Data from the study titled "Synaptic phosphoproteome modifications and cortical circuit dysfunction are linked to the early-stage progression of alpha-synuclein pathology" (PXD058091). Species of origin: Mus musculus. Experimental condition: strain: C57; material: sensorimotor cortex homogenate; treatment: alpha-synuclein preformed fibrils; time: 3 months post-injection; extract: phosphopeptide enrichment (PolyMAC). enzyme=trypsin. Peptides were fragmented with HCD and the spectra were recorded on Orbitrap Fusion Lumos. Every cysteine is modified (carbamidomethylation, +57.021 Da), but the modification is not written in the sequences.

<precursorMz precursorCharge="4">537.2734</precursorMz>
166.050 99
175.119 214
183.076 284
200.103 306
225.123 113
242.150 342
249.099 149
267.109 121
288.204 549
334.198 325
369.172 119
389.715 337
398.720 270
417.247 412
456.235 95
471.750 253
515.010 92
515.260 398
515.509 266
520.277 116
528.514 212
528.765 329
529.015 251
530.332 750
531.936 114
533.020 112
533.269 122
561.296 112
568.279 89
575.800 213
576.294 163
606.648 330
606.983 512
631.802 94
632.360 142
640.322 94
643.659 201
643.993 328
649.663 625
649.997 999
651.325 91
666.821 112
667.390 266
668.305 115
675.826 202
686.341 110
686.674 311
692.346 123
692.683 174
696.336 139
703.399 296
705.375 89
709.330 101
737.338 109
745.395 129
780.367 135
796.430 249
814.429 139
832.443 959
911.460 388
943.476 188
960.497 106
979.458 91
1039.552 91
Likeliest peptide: AQEHRDLEQKDEHLELR
Assignment confidence: 99%
Competing matches: -
Modified residues: none; Chemical formula: C89H144N30O32; Precursor error: +3.8 ppm; Matched intensity: 58%; Backbone bonds with an ion: 13 of 16; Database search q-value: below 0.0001; Taxon: Mus musculus; Observed mass: 2145.064 Da
Identified fragments:
y1 175.119
b2-NH3 183.076
b2 200.103
internal-EH-H2O 249.099
internal-EH 267.109
y2 288.204
y5 2+ 334.198
b6 2+ 369.172
y6-H2O 2+ 389.715
y6 2+ 398.720
y3 417.247
y7 2+ 456.235
y8 2+ 520.277
y4 530.332
precursor-NH3 4+ 533.020
precursor-NH3 4+ iso1 533.269
y9-NH3 2+ 575.800
y14 3+ 606.648
y14 3+ iso1 606.983
y10-NH3 2+ 640.322
y15 3+ 649.663
y15 3+ iso1 649.997
b11-H2O 2+ 666.821
y5 667.390
b11 2+ 675.826
y16 3+ 692.346
y16 3+ iso1 692.683
y11 2+ 705.375
b6 737.338
y6 796.430
y7 911.460
b8 979.458
y8 1039.552
Probable co-eluting peptide: IQEAGTEVVK, charge 2, m/z 537.30; its peaks: b2 242.150, y6 632.360, y7 703.399, y8 832.443, y9 960.497